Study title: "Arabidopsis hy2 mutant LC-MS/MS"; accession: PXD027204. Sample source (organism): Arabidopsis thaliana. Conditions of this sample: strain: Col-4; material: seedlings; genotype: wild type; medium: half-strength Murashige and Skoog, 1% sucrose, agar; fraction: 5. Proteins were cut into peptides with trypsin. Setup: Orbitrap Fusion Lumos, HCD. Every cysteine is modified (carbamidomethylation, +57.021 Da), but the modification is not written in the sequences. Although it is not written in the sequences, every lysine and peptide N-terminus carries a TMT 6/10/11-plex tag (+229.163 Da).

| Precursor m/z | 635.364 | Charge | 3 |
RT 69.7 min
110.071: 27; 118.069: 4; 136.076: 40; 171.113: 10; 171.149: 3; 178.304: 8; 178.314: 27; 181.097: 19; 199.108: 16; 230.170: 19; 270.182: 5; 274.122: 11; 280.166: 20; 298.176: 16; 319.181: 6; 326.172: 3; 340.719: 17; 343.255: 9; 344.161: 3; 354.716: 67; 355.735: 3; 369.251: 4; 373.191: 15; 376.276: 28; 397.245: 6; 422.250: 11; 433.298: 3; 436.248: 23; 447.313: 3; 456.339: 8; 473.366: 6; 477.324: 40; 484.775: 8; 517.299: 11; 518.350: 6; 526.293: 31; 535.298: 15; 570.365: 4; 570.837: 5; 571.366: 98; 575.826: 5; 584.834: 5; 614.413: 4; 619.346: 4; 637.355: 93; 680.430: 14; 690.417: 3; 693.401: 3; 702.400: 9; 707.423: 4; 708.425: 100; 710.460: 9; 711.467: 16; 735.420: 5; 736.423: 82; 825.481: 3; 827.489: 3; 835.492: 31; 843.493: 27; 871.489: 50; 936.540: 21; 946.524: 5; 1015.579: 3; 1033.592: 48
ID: LLDHYPTVVCTK - 0.99
Mods: only the fixed ones; Formula: C81[13C]8H144N18[15N]2O23S; Calculated mass: 1903.0643 Da; Explained intensity: 83%
Fragment assignments: 110.071 [H immonium]; 136.076 [Y immonium]; 171.113 [internal PT-CO]; 181.097 [internal PT-H2O]; 199.108 [internal PT]; 230.170 [intact tag]; 280.166 [internal PTV-H2O]; 298.176 [internal PTV]; 319.181 [y3++]; 343.255 [b1]; 354.716 [b4++]; 376.276 [y1]; 397.245 [internal PTVV]; 436.248 [b5++]; 456.339 [b2]; 477.324 [y2]; 484.775 [b6++]; 517.299 [y7++]; 526.293 [b7-H2O++]; 535.298 [b7++]; 571.366 [b3]; 575.826 [b8-H2O++]; 584.834 [b8++]; 619.346 [y3-H2O]; 637.355 [y3]; 680.430 [a4]; 690.417 [b4-H2O]; 708.425 [b4]; 736.423 [y4]; 835.492 [y5]; 843.493 [a5]; 871.489 [b5]; 936.540 [y6]; 1015.579 [y7-H2O]; 1033.592 [y7]